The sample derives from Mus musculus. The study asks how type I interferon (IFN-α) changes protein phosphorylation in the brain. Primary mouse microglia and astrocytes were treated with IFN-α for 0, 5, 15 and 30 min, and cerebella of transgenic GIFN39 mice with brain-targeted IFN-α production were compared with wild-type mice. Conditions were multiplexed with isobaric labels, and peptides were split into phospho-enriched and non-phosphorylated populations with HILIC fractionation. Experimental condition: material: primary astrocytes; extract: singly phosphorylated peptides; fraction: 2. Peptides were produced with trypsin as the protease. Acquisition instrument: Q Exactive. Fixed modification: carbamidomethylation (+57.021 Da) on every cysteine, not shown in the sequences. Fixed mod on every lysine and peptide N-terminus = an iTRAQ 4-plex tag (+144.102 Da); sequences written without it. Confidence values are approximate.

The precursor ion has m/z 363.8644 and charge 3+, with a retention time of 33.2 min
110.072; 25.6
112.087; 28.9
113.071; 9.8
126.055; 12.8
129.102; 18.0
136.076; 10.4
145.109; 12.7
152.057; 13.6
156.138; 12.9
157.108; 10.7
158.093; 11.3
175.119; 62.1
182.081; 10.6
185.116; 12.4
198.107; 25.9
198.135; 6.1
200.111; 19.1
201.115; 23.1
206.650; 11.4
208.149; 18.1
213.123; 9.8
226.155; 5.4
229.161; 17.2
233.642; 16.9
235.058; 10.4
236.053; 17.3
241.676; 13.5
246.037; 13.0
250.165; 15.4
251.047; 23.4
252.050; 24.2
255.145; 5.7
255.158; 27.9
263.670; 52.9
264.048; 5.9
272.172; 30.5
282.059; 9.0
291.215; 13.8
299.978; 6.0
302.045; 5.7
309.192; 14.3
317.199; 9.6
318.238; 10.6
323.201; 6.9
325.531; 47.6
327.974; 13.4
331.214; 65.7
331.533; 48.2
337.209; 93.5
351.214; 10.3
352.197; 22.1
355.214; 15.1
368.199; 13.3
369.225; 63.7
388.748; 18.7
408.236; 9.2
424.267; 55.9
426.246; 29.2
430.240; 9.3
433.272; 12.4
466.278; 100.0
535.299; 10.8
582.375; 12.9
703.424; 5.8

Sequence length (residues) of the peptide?
Residues: 7.

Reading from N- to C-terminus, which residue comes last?
Arginine (R).

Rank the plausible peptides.
RRS(+79.97)PPPR
Chance of being right: 99%

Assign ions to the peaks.
112.087 imm R-NH3; 145.109 whole tag; 157.108 y1-H2O; 158.093 y1-NH3; 175.119 y1; 185.116 y3²⁺; 229.161 b2²⁺; 233.642 y4²⁺; 255.145 y2-NH3; 263.670 b3-H3PO4²⁺; 272.172 y2; 351.214 y3-H2O; 352.197 y3-NH3; 369.225 y3; 466.278 y4; 535.299 y5-H3PO4

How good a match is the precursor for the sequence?
With a calculated m/z of 363.8648, the error comes to -1.1 ppm.

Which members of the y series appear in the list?
y1, y2, y3 and y4.